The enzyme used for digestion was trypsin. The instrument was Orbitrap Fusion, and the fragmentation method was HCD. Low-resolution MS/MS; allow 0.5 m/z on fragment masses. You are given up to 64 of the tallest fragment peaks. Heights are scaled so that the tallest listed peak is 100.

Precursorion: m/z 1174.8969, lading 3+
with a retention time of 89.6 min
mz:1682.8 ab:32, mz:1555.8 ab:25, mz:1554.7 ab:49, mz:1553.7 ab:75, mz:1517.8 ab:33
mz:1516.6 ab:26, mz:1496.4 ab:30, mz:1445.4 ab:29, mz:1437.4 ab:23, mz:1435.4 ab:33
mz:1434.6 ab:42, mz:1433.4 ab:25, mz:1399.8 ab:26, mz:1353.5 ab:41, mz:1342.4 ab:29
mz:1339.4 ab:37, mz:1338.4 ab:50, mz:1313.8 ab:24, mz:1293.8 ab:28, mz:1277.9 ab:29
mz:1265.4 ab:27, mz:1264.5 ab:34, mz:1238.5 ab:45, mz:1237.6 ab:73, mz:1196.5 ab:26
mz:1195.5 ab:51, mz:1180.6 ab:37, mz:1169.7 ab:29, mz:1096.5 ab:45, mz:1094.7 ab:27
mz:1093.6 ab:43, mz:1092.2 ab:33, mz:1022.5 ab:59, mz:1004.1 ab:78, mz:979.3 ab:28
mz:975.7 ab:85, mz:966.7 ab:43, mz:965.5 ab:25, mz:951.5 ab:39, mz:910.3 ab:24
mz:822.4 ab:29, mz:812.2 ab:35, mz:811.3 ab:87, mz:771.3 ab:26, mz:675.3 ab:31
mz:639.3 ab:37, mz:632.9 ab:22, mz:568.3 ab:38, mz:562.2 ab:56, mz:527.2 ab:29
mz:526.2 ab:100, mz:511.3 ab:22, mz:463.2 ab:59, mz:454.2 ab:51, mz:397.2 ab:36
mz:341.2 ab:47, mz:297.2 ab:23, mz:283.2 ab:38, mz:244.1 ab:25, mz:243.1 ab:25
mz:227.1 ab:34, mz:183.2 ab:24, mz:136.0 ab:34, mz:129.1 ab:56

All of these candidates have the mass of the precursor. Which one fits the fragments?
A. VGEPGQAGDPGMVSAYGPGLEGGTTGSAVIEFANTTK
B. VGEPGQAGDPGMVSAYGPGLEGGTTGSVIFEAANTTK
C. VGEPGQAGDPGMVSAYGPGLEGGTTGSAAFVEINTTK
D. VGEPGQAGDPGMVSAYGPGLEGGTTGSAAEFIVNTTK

The answer is D. b and y ion matches: 21 for A, 18 for B, 21 for C and 24 for D.

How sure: very high
Matched peaks:
ion	m/z
b9	811.3
y20^2	975.7
y21^2	1004.1
y16	1553.7
y12	1237.6
y4	463.2
y9	1022.5
a2 or y1-H2O	129.1
y5	562.2
b13	1195.5
y16 M+1	1554.7
y12 M+1	1238.5
b12	1096.5
y10	1093.6
b15	1353.5
y8	951.5
b6	568.3
y11	1180.6
b7	639.3
b9 M+1	812.2
Imm-Y	136.0
y17	1682.8
y6	675.3
y7	822.4
y10 M+1	1094.7
b16	1516.6
b13 M+1	1196.5
b11	965.5